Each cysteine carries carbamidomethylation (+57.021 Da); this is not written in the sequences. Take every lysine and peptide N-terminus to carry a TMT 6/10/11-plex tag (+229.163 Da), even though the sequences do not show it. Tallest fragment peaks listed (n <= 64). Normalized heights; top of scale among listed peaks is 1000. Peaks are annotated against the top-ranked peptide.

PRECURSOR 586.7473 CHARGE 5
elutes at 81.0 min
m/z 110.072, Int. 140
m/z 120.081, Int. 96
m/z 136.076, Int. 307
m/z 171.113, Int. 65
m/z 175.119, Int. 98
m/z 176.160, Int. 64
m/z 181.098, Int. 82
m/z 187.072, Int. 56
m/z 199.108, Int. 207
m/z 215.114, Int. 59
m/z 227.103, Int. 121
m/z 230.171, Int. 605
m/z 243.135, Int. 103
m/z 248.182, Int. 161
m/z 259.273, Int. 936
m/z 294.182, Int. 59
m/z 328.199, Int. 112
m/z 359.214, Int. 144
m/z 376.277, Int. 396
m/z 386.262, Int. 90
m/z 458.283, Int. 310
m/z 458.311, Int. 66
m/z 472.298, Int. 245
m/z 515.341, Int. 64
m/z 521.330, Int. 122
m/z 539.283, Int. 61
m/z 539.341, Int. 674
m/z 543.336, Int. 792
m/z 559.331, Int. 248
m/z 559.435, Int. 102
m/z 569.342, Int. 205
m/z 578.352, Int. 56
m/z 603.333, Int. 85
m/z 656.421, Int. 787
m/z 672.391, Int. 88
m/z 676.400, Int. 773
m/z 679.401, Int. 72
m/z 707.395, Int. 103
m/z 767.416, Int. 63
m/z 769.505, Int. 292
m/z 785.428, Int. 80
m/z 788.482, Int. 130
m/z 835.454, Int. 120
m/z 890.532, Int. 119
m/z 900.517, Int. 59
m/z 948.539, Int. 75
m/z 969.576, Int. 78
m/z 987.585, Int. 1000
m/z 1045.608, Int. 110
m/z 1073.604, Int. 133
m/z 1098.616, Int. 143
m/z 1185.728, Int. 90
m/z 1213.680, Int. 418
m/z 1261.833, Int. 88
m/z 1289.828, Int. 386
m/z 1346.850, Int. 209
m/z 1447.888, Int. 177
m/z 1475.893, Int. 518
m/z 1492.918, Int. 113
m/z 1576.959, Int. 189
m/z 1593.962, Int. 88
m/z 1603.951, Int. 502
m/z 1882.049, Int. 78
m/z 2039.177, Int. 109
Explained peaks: {"y1 +K": 376.277, "y2 +Y": 539.341, "y3 +H": 676.400, "y5 +TL": 890.532, "y6 +P": 987.585, "y8 +PE": 1213.680, "b1 +E": 359.214, "b2 +L": 472.298, "b3 +A": 543.336, "b4 +L": 656.421, "b5 +L": 769.505, "b7 +YK": 1289.828, "b8 +G": 1346.850, "b9 +E": 1475.893, "b10 +Q": 1603.951, "y2-H2O": 521.330, "y6-H2O": 969.576, "y7-H2O": 1098.616, "a3": 515.341, "a7": 1261.833, "a9": 1447.888, "internal PT-CO": 171.113, "internal PT-H2O": 181.098, "internal GE": 187.072, "internal PT": 199.108, "internal PE": 227.103, "internal YKG": 578.352, "internal KGEQ": 672.391, "internal YKGE": 707.395, "immonium H": 110.072, "immonium Y": 136.076, "cleaved tag": 230.171}
Peptide: ELALLYKGEQLPEPTLHYK
Confidence in the match: 99%
Modified residues: only the fixed ones | Molecular formula: C129[13C]12H224N27[15N]3O36 | Mass error: +2.3 ppm | Share of listed intensity explained: 69% | Cleavages seen: 15 of 18 | Protein match: Surfactin synthase subunit 2 (srfAB, Q04747) | Residues: 2236-2254 | Measured neutral mass: 2928.700 Da | Residues whose order the peaks leave open: Y6-K7, P12-E13, T15-L16

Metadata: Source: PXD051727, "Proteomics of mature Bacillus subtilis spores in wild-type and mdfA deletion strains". Organism: Bacillus subtilis PY79. The sample: strain: PY79; material: mature spores; extract: high pH reversed-phase peptide fraction; fraction: 5. The protein sample was treated with trypsin for digestion. The mass spectrometer used for acquisition was Orbitrap Fusion.